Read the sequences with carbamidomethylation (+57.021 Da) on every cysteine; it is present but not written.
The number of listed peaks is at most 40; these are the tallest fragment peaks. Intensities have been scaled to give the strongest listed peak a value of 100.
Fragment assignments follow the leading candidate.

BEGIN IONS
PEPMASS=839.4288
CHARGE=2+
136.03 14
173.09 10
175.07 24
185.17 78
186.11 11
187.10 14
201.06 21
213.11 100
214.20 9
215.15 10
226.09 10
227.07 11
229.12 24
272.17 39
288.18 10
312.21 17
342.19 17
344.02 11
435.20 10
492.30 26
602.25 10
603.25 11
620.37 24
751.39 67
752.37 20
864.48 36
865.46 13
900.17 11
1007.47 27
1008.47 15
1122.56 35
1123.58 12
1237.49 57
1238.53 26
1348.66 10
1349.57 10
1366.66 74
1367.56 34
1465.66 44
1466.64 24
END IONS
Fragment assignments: 175.07 -> y1, 185.17 -> a2, 213.11 -> b2, 288.18 -> y2, 312.21 -> b3, 435.20 -> y3, 492.30 -> y4, 602.25 -> y5-H2O, 603.25 -> y5-NH3, 620.37 -> y5, 751.39 -> y6, 752.37 -> y6 isotope, 864.48 -> y7, 865.46 -> y7 isotope, 1007.47 -> y8, 1008.47 -> y8 isotope, 1122.56 -> y9, 1123.58 -> y9 isotope, 1237.49 -> y10, 1238.53 -> y10 isotope, 1348.66 -> y11-H2O, 1349.57 -> y11-NH3, 1366.66 -> y11, 1367.56 -> y11 isotope, 1465.66 -> y12, 1466.64 -> y12 isotope
Proposed peptides:
* VLVEDDE[+14.0157]IMQGFIR (85%)
Modified residues: methylation on E7
Monoisotopic mass: 1676.8444 Da
Precursor error: -0.8 ppm
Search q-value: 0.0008
Source protein: Glycodelin (PAEP, P09466)
Organism: Homo sapiens
Order taken from the database: V1-L2

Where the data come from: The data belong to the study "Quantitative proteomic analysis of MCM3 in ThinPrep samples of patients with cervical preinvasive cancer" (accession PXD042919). The sample is from Homo sapiens. Pilot clinical proteomics study testing whether proteins measured in residual ThinPrep cervical cytology samples (notably MCM3 and EVPL) can discriminate women with no lesion (NILM), ASC-US and low-grade lesion or worse (≥LSIL). These runs are the label-free DDA shotgun analyses of individual patient ThinPrep samples, measured in monthly batches on two Orbitrap instruments; targeted PRM was used for quantification. The sample: material: cervical cytology cells (ThinPrep liquid-based sample); method: Orbitrap Fusion, DDA. The peptides come from proteins digested with trypsin. Fragments were measured at unit resolution, so match them within 0.5 m/z.